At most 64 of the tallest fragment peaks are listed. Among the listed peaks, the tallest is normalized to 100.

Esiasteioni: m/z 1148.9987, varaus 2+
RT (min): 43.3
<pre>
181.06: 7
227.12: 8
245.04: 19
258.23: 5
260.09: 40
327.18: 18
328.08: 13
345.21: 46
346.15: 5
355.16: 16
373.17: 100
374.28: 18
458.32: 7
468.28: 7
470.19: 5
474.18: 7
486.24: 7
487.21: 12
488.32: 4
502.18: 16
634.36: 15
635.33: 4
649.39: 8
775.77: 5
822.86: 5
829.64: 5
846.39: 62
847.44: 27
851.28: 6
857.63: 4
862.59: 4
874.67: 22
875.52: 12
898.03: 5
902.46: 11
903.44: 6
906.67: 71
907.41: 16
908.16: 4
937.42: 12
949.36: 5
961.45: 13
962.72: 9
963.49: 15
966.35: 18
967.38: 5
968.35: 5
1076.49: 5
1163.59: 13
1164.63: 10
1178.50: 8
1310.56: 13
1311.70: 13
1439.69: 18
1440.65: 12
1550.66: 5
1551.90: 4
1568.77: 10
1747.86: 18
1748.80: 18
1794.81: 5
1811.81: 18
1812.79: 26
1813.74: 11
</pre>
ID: SDGIIPM[+15.9949]QEFSDDPDFNPEK
Assignment confidence: 99%
Next best: none
Modifications: oxidation on M7
Elemental formula: C99H145N23O38S
Precursor mass error: -0.6 ppm
Cleavages seen: 10 of 19
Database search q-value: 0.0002
From protein: 4-hydroxy-3-methylbut-2-enyl diphosphate reductase (ispH, B8I2T6)
Neutral mass: 2295.983 Da
What each peak is:
<pre>
181.06: 7 unknown
227.12: 8 unknown
245.04: 19 unknown
258.23: 5 y2-H2O
260.09: 40 b3
327.18: 18 unknown
328.08: 13 unknown
345.21: 46 a4
346.15: 5 unknown
355.16: 16 b4-H2O
373.17: 100 b4 or y3
374.28: 18 unknown
458.32: 7 a5
468.28: 7 b5-H2O
470.19: 5 y4-NH3
474.18: 7 unknown
486.24: 7 b5
487.21: 12 y4
488.32: 4 y4 M+1
502.18: 16 unknown
634.36: 15 y5
635.33: 4 y5 M+1
649.39: 8 unknown
775.77: 5 unknown
822.86: 5 unknown
829.64: 5 unknown
846.39: 62 y7
847.44: 27 y7 M+1
851.28: 6 unknown
857.63: 4 unknown
862.59: 4 unknown
874.67: 22 unknown
875.52: 12 unknown
898.03: 5 unknown
902.46: 11 unknown
903.44: 6 unknown
906.67: 71 y15++
907.41: 16 unknown
908.16: 4 unknown
937.42: 12 unknown
949.36: 5 unknown
961.45: 13 y8
962.72: 9 unknown
963.49: 15 unknown
966.35: 18 unknown
967.38: 5 unknown
968.35: 5 unknown
1076.49: 5 y9
1163.59: 13 y10
1164.63: 10 y10 M+1
1178.50: 8 unknown
1310.56: 13 y11
1311.70: 13 unknown
1439.69: 18 y12
1440.65: 12 y12 M+1
1550.66: 5 y13-NH3
1551.90: 4 unknown
1568.77: 10 unknown
1747.86: 18 unknown
1748.80: 18 unknown
1794.81: 5 y15-NH3
1811.81: 18 y15
1812.79: 26 unknown
1813.74: 11 unknown
</pre>

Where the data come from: Sample details: organism: Ruminiclostridium cellulolyticum + Desulfovibrio vulgaris + Methanospirillum hungatei + Methanosaeta concilii; strain: H10 + Hildenborough + JF-1 + GP6; material: cells (quad-culture cell pellet); medium: modified VM medium with 10 g/L cellulose. Proteins were subjected to digestion with trypsin. Measured on LTQ Orbitrap Elite (HCD). Fragment m/z values are accurate only to about 0.5.